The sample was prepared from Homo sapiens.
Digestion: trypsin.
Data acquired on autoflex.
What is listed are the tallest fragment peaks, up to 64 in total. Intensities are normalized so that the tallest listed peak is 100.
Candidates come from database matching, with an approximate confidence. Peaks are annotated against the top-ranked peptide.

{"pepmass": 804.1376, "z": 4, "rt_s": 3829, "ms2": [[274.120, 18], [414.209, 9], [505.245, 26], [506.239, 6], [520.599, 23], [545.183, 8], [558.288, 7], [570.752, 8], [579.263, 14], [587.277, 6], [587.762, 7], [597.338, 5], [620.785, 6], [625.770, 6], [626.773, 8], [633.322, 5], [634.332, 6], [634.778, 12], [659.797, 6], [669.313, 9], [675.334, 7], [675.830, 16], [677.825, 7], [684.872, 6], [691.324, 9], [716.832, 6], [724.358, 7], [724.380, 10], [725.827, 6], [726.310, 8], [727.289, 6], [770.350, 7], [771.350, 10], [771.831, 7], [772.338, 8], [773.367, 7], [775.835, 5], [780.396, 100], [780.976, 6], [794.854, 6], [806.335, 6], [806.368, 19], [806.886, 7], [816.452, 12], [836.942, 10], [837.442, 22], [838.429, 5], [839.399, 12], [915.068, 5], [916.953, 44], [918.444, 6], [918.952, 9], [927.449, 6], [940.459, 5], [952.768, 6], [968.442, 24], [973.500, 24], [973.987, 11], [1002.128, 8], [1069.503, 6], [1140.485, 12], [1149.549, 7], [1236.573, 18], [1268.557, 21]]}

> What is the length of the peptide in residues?
It contains 27 residues.

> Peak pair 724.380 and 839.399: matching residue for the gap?
The step is 115.019; aspartate (D) has residue mass 115.027 and matches it.

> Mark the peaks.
[(274.120, "int IC[+57.0215]"), (414.209, "b3"), (505.245, "y4"), (520.599, "y13+++"), (558.288, "y14+++"), (570.752, "b10++"), (625.770, "b11-H2O++"), (634.778, "b11++"), (675.334, "y11++"), (691.324, "b12++"), (724.380, "b6"), (771.350, "b13++"), (780.396, "y13++"), (836.942, "y14++"), (839.399, "b7"), (916.953, "y15++"), (940.459, "a8"), (968.442, "b8"), (973.500, "y16++"), (1140.485, "b10"), (1149.549, "y9"), (1236.573, "y10"), (1268.557, "b11")]

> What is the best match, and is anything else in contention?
{"IYHPNVDEN[+0.9840]GQIC[+57.0215]LPIISSENWKPC[+57.0215]TK": 0.95}

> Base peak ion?
mz=780.396; ion=y13++; description=the last 13 residues (PIISSENWKPCTK), charge 2+

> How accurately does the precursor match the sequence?
The m/z calculates to 804.1390, so the error is -1.8 ppm.

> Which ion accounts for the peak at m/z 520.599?
It is y13+++ at m/z 520.599: the last 13 residues (PIISSENWKPCTK), charge 3+.

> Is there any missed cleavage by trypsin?
There are none.